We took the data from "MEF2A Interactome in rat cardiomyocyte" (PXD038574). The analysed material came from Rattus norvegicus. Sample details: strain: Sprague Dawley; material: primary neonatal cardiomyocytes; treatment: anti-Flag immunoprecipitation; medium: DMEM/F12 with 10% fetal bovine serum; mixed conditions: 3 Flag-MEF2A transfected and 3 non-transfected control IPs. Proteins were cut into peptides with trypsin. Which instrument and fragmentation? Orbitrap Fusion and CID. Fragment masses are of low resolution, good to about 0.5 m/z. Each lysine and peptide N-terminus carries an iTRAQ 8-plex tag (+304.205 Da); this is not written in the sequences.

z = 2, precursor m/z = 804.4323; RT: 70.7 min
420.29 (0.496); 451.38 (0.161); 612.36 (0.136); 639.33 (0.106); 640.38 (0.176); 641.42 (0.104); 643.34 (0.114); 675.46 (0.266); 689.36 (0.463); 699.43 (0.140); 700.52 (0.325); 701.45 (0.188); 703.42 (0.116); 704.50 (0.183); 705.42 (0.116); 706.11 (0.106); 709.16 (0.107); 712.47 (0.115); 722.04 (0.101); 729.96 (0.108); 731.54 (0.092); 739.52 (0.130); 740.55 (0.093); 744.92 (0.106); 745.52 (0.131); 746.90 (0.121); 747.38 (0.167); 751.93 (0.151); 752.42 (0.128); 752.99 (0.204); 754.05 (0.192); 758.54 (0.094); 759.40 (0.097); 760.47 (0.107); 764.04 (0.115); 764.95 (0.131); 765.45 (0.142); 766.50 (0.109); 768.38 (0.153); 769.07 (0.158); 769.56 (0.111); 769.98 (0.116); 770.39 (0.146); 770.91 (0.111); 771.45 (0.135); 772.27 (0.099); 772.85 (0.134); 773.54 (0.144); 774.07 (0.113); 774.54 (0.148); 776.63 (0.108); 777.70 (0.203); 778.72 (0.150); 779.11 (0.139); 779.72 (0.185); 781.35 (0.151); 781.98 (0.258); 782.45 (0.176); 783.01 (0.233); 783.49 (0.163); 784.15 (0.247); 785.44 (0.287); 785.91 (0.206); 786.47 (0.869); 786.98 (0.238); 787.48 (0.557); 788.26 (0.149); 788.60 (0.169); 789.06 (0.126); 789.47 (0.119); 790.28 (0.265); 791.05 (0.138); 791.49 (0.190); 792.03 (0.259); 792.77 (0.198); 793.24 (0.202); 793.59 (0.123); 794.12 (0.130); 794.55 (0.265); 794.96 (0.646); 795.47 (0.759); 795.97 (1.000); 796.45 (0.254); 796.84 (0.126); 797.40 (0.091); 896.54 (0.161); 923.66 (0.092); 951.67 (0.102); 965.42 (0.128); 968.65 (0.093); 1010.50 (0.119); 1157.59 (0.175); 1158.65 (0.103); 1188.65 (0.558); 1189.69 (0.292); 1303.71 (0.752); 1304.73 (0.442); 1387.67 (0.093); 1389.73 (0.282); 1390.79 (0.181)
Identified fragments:
y1	451.38
y3	712.47
y5	968.65
y7	1188.65
b1	420.29
b3	640.38
b4	768.38
b5	896.54
b6	1010.50
b7	1157.59
a3	612.36
precursor-H2O++	795.47
b7 M+1	1158.65
y7 M+1	1189.69
Best candidate: DGYQQNFK (highly likely)
PTMs: only the fixed ones | Formula: C58[13C]14H110N18[15N]2O21 | Error: -4.0 ppm | Explained intensity: 17% | Cleavages seen: 6 of 7 | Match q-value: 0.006 | Neutral mass: 1606.850 Da